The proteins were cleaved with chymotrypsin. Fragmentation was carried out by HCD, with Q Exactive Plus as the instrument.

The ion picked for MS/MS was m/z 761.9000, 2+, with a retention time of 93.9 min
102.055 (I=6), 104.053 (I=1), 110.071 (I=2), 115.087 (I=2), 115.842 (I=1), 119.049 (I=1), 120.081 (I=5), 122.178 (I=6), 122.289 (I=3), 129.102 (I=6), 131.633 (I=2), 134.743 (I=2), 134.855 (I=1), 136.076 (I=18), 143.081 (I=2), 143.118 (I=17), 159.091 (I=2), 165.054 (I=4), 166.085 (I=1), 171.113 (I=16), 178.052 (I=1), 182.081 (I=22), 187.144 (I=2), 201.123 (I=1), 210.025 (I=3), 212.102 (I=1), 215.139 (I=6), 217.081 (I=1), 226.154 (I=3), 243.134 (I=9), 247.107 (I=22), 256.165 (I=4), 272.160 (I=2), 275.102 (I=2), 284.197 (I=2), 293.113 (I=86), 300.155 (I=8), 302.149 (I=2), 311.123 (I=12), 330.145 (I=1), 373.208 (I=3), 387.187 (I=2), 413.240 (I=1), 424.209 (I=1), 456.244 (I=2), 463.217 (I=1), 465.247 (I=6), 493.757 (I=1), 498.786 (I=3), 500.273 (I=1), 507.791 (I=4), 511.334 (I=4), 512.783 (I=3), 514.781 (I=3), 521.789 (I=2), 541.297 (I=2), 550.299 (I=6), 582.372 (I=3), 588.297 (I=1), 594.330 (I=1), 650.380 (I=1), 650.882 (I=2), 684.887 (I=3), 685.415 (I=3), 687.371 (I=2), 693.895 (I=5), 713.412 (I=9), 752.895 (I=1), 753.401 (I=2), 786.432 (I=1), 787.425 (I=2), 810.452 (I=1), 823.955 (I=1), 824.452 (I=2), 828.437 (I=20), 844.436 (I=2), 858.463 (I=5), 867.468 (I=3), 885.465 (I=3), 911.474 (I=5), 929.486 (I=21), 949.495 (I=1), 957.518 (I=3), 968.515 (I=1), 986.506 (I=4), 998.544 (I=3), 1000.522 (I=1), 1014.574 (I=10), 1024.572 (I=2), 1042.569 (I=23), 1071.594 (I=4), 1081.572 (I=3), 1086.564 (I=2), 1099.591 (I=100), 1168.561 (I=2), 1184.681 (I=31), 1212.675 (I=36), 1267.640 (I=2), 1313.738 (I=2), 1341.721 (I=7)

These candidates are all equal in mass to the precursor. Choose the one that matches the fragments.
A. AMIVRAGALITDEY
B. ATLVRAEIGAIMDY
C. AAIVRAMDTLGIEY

It is C, AAIVRAMDTLGIEY. b and y ions that find a matching peak: 4 for A, 2 for B and 19 for C.

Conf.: 99%
Matched peaks: {"1099.591": "b11", "293.113": "y2-H2O", "1212.675": "b12", "1184.681": "a12", "1042.569": "b10", "182.081": "y1", "929.486": "b9", "828.437": "b8", "136.076": "imm Y", "143.118": "internal-LG-CO", "171.113": "internal-LG", "311.123": "y2", "1014.574": "a10", "243.134": "internal-IE", "713.412": "b7", "300.155": "internal-GIE", "1341.721": "b13", "550.299": "b11++", "465.247": "b9++", "102.055": "imm E", "215.139": "internal-TL", "911.474": "b9-H2O", "511.334": "b5", "1071.594": "a11", "256.165": "b3", "685.415": "a7", "1081.572": "b11-H2O", "582.372": "b6", "512.783": "b10-H2O++", "115.087": "a2", "272.160": "internal-TLG", "143.081": "b2", "521.789": "b10++", "387.187": "internal-DTLG", "1168.561": "y10", "541.297": "b11-H2O++", "1267.640": "y11", "187.144": "internal-TL-CO", "753.401": "precursor-H2O++ 13C", "456.244": "b9-H2O++", "284.197": "internal-AIV", "413.240": "internal-LGIE", "752.895": "precursor-H2O++", "463.217": "y4-H2O", "104.053": "imm M", "217.081": "internal-DT", "424.209": "y3"}